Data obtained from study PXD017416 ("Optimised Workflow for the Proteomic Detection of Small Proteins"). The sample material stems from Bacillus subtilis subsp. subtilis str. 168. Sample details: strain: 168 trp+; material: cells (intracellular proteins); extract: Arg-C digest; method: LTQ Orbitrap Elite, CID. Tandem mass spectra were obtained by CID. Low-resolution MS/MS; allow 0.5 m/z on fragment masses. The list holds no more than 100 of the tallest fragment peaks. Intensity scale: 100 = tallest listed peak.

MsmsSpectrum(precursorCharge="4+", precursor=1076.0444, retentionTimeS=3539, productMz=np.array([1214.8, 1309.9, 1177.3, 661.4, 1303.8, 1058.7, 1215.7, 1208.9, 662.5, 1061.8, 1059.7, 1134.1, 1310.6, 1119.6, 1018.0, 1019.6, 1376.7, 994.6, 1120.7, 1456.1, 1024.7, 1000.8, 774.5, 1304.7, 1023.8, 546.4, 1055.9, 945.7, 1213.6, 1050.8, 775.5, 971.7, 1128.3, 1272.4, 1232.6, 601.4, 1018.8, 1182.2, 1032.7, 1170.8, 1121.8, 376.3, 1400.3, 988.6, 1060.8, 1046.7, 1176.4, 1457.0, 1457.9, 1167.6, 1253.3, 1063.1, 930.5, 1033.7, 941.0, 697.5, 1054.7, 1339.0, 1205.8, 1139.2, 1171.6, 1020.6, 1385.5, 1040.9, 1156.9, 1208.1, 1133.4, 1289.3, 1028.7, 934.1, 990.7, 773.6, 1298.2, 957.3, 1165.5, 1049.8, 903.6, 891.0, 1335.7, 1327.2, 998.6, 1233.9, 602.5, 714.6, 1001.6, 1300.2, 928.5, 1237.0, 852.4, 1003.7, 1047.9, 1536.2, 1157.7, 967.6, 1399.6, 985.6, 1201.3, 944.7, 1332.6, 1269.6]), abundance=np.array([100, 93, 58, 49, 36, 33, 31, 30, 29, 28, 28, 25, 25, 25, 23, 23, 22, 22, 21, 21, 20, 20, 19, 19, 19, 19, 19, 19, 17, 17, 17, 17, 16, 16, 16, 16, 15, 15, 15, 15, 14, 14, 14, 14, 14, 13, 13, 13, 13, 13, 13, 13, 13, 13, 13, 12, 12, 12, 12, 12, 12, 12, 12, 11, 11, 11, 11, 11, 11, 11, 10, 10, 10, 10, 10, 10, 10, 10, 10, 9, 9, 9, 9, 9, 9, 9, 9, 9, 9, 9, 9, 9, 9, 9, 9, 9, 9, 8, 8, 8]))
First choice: VRELVVQAGNTGTQ(deam)DKATDLQSIQDEISALTDEIDGISNR, probability 10% or VRELVVQAGNTGTQDKATDLQ(deam)SIQDEISALTDEIDGISNR, probability 5% or VRELVVQ(deam)AGNTGTQDKATDLQSIQDEISALTDEIDGISNR, probability 5% or VRELVVQAGN(deam)TGTQDKATDLQSIQDEISALTDEIDGISNR, probability 5%
Ion assignments, assuming the first:
* 661.4 = y6
* 1303.8 = y12
* 1119.6 = y10
* 1120.7 = y10 isotope
* 774.5 = y7
* 1304.7 = y12 isotope
* 546.4 = y5
* 1213.6 = b23++
* 376.3 = y3
* 1049.8 = b20++
* 903.6 = y8